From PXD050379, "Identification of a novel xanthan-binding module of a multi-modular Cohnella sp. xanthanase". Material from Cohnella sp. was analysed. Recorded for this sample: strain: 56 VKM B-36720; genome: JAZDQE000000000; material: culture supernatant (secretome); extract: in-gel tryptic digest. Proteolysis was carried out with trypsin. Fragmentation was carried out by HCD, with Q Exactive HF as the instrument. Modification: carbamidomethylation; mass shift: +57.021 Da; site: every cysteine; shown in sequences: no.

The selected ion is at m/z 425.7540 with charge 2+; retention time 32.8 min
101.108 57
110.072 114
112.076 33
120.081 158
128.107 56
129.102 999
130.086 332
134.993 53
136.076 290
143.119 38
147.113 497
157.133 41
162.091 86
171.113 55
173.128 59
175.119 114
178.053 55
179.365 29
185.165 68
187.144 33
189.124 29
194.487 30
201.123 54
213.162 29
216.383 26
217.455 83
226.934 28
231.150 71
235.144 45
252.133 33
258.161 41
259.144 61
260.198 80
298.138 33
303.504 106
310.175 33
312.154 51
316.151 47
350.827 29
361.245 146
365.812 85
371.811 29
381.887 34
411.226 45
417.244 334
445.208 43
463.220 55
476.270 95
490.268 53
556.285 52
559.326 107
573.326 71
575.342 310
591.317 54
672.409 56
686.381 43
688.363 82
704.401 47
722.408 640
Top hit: KFVDTLK 98%
Elemental formula: C40H67N9O11; Share of listed intensity explained: 63%; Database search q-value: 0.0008; Stretches of unproven order: none
Ions assigned: y1 147.113 | y2 260.198 | y3 361.245 | y4 476.270 | y5 575.342 | y6 722.408 | b4 490.268 | b5 591.317 | b6 704.401 | y1-H2O 129.102 | y1-NH3 130.086 | b2-H2O 258.161 | b2-NH3 259.144 | b6-H2O 686.381 | a1 101.108 | p-NH3^2 417.244 | internal-VDT-H2O 298.138 | internal-VDT 316.151 | internal-FVDT 463.220 | imm. F 120.081